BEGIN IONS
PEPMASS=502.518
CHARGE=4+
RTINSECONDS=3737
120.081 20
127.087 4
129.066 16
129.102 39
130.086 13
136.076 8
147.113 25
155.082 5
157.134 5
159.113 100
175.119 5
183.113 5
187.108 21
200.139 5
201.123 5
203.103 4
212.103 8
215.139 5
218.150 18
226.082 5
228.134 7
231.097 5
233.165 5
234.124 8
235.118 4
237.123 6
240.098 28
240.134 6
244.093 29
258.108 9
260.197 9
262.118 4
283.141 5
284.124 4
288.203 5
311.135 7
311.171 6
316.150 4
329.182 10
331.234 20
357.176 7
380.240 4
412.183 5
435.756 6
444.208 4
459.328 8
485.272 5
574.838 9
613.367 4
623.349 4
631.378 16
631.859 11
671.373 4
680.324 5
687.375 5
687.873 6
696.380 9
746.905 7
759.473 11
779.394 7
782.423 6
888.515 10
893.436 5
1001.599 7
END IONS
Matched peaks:
a2: 159.113
y1-H2O: 129.102
int(EN): 244.093
int(EQ-H2O): 240.098
y1: 147.113
b2: 187.108
y3: 331.234
imm F: 120.081
y2: 218.150
y6: 631.378
y1-NH3: 130.086
y7: 759.473
y11²⁺: 631.859
y8: 888.515
y10²⁺: 574.838
y12²⁺: 696.380
int(EQ): 258.108
y4: 459.328
int(NF-CO): 234.124
int(VEQ): 357.176
y13²⁺: 746.905
y9: 1001.599
y8-H2O²⁺: 435.756
y14²⁺: 782.423
y12-NH3²⁺: 687.873
int(TE): 231.097
b12-NH3²⁺: 680.324
y12-H2O²⁺: 687.375
int(EN-H2O): 226.082
y2-H2O: 200.139
y2-NH3: 201.123
int(TE-CO): 203.103
y7²⁺: 380.240
b3: 316.150
y11-NH3²⁺: 623.349
y6-H2O: 613.367
int(NF): 262.118
b4: 444.208
Candidates, best first:
* SVEQATENFLEKGDKIAK (0.99)
Molecular formula: C87H143N23O31; Protein: Catenin alpha-1 (CTNNA1, P35221); Protein's organism: Homo sapiens; Precursor neutral mass: 2006.043 Da; Order taken from the database: S1-V2, G13-D14

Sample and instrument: Species: Homo sapiens. Sample details: clinical group: histologically normal; time: fetal; material: liver; extract: basic reversed-phase peptide fractionation; method: basic reversed-phase fractionation, LTQ Orbitrap Elite; fraction: 23. Precursor fragmentation: HCD.